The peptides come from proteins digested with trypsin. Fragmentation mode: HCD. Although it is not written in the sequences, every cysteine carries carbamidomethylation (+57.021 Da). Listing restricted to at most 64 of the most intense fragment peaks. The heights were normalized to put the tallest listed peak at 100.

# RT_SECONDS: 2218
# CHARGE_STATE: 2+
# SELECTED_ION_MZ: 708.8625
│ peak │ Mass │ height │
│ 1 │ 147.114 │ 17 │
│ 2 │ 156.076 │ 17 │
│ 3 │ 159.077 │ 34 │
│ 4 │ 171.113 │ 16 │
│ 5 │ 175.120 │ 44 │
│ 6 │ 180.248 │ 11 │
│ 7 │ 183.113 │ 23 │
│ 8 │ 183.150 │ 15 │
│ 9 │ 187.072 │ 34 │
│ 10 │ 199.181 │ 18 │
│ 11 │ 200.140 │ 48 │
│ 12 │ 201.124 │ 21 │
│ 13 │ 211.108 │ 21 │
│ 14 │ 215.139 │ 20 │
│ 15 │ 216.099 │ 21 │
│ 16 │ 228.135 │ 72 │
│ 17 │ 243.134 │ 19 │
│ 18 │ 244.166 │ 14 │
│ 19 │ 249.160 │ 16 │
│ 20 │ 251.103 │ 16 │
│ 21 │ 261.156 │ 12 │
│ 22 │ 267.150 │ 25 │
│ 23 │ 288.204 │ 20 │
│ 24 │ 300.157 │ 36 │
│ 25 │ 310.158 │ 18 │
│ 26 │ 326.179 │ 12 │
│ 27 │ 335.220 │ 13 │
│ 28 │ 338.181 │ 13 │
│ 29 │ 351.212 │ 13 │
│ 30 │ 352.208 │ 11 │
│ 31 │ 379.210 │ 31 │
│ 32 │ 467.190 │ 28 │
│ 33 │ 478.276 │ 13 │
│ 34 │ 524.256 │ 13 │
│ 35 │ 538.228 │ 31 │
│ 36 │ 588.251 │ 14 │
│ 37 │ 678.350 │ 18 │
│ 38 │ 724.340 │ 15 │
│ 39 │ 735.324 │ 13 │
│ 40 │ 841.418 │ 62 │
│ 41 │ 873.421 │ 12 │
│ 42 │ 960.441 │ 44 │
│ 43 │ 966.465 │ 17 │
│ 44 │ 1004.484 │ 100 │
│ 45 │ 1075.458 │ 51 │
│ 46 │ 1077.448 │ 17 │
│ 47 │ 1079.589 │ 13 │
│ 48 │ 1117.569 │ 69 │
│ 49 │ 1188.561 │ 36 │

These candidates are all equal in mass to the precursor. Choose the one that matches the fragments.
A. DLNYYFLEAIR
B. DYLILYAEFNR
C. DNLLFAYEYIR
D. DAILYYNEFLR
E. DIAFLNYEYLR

D, sequence DAILYYNEFLR. Matched b and y ions by option: 2 for A, 1 for B, 3 for C, 8 for D and 5 for E.

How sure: 0.99
Peak annotations:
m/z 1004.484: y7
m/z 1117.569: y8
m/z 841.418: y6
m/z 175.120: y1
m/z 300.157: b3
m/z 159.077: a2
m/z 187.072: b2
m/z 288.204: y2
m/z 678.350: y5